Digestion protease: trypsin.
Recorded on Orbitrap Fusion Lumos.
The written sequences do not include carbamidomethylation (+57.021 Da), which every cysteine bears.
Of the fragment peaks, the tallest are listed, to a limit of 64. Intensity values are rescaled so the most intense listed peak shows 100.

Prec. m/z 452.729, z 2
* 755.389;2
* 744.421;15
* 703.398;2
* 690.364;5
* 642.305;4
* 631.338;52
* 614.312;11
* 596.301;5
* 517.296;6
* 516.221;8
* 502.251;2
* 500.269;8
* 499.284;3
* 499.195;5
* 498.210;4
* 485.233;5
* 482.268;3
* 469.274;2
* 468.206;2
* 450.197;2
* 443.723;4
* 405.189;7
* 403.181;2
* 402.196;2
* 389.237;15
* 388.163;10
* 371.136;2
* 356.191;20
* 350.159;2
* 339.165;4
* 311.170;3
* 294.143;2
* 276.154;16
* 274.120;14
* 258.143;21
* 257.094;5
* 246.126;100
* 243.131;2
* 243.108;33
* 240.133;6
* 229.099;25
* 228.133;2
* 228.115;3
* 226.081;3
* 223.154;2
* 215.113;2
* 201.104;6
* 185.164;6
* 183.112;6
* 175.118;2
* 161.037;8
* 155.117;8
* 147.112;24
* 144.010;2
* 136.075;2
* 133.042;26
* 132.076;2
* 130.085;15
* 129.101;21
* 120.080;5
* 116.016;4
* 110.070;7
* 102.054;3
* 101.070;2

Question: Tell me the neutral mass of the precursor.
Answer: In daltons, 903.443, from (m/z − 1.00728) × 2.

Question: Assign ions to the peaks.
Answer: 147.112 is y1 +K, 276.154 is y2 +E, 389.237 is y3 +I, 517.296 is y4 +Q, 631.338 is y5 +N, 744.421 is y6 +L, 274.120 is b2 +CL, 388.163 is b3 +N, 516.221 is b4 +Q, 129.101 is y1-18, 130.085 is y1-17, 258.143 is y2-18, 499.284 is y4-18, 500.269 is y4-17, 614.312 is y5-17, 371.136 is b3-17, 498.210 is b4-18, 499.195 is b4-17, 133.042 is a1, 246.126 is a2, 443.723 is precursor-18(2+), 215.113 is NQ-28 internal, 228.133 is LN internal, 243.108 is NQ internal, 243.131 is IE internal, 356.191 is LNQ internal, 469.274 is LNQI internal, 485.233 is NQIE internal, 101.070 is imm Q, 102.054 is imm E

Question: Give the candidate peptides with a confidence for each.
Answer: CLNQIEK
Certainty: 99%

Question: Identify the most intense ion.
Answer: The m/z 246.126 peak is a2, meaning the first 2 residues (CL), charge 1+, minus CO.

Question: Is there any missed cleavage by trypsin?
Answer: Zero.

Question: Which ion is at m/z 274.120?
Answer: The ion b2 gives the peak at m/z 274.120; it corresponds to the first 2 residues (CL), charge 1+.

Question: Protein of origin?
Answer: PhnA protein-like protein (Fjoh_4456, A5FBG1), residues 47 to 53.